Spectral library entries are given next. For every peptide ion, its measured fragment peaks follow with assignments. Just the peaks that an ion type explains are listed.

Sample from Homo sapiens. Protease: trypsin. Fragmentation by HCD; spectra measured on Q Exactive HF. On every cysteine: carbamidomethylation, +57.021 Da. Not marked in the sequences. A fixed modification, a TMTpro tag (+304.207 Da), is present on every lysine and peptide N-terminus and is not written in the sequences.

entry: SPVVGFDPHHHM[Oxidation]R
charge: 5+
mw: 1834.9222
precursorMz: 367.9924
peak_mz: [110.072,120.081,157.098,169.134,175.119,177.103,197.129,205.098,207.124,235.119,247.130,258.157,263.103,266.641,275.125,277.467,298.640,305.215,320.125,322.153,364.252,383.697,392.247,395.215,415.696,459.214,532.275,543.256,543.757,560.372,575.256,588.369,596.274,669.335,766.386]
relInt: [37,36,5,8,8,21,4,7,7,26,2,7,4,6,7,2,4,28,4,3,11,13,100,15,15,6,24,5,7,4,2,12,12,4,5]
ann: ["imm H","imm F","int(VG)","int(PV-CO)","y1","int(GF-CO)","int(PV)","int(GF)","int(PH-CO)","int(PH)","int(HH-CO)","y2-CH4SO","int(FD)","y4-CH4SO^2+","int(HH)","y6^3+","y4^2+","tag ion","int(GFD)","y2","a1","y6-CH4SO^2+","b1","y3-CH4SO","y6^2+","y3","y4-CH4SO","y9-CH4SO^2+","y9-CH4SO^2+ M+1","a3","y9^2+","b3","y4","y5-CH4SO","y6-CH4SO"]
Conf.: 0.99

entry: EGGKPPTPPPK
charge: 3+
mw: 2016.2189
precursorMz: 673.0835
peak_mz: [195.113,296.161,305.215,371.743,406.261,434.258,451.320,490.805,519.319,539.331,547.351,548.374,629.377,638.383,645.427,742.479,792.494,843.528,923.551,952.611,980.605,1037.634,1247.764,1275.759]
relInt: [6,5,23,16,4,22,34,36,12,11,6,49,9,41,60,100,6,4,6,8,27,28,4,10]
ann: ["int(PP)","int(PPT)","tag ion","y4^2+","a1","b1","y1","b4^2+","y7^2+","b5^2+","int(GGK)","y2","b7-H2O^2+","b7^2+","y3","y4","y10^2+","y5","y6-NH3","a4","b4","y7","a7","b7"]
Conf.: 0.99

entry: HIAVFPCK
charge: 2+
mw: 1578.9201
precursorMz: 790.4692
peak_mz: [110.072,305.215,414.279,442.274,451.321,527.363,555.358,598.397,611.351,626.395,697.469,708.404,725.464,844.537,855.473,872.534,954.544,1025.579,1138.664]
relInt: [6,34,35,96,50,12,50,4,8,57,9,100,49,8,36,26,6,9,4]
ann: ["imm H","tag ion","a1","b1","y1","a2","b2","a3","y2","b3","a4","y3","b4","a5","y4","b5","y5","y6","y7"]
Conf.: 0.99

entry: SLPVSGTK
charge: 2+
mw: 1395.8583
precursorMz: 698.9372
peak_mz: [305.214,364.251,392.246,451.320,477.336,487.321,505.331,552.367,602.384,609.390,673.457,678.414,689.933,696.422,701.453,788.487,795.491,845.503,874.533,892.543,946.551,1005.632]
relInt: [30,11,99,39,27,17,81,15,6,32,12,4,3,52,31,15,8,8,7,100,9,17]
ann: ["tag ion","a1","b1","y1","a2","b2-H2O","b2","y2","b3","y3","a4","y4-H2O","precursor-H2O^2+","y4","b4","b5","y5","b6","y6-H2O","y6","b7","y7"]
Conf.: 0.99